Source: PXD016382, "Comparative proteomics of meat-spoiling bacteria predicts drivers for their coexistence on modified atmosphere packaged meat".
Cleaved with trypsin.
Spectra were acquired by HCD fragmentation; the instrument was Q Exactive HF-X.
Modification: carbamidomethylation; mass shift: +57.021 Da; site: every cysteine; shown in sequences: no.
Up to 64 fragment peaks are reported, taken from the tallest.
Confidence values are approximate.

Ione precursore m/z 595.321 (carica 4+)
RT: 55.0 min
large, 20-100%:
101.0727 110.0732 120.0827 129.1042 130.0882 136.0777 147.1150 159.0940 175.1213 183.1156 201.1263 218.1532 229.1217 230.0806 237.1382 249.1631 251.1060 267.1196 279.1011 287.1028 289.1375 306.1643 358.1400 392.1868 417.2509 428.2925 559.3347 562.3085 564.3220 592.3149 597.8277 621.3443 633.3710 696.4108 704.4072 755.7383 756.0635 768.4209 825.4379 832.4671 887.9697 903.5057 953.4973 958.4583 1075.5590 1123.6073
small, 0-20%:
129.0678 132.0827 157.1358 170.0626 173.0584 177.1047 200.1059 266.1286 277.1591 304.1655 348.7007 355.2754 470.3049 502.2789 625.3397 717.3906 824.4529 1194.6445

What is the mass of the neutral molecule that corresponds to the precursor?
With 1.00728 as the proton mass, (m/z − 1.00728) × 4 = 2377.255 Da.

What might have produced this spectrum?
IDYIVHQMALAGLEQHMPLAK, almost certain

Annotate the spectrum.
y1	147.12
y2	218.15
y4	428.29
y5	559.33
y6^2	348.70
y7	824.45
y8	953.50
y10	1123.61
y10^2	562.31
y11	1194.64
y11^2	597.83
y16^2	887.97
y16^3	592.31
y17^3	625.34
y19^3	717.39
y20^3	755.74
b2	229.12
b3	392.19
y1-H2O	129.10
y1-NH3	130.09
a2	201.13
imm Q	101.07
imm H	110.07
imm Y	136.08

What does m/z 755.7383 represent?
The peak at m/z 755.7383 is assigned to y20^3, which represents the last 20 residues (DYIVHQMALAGLEQHMPLAK), charge 3+.

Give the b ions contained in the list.
b2 and b3.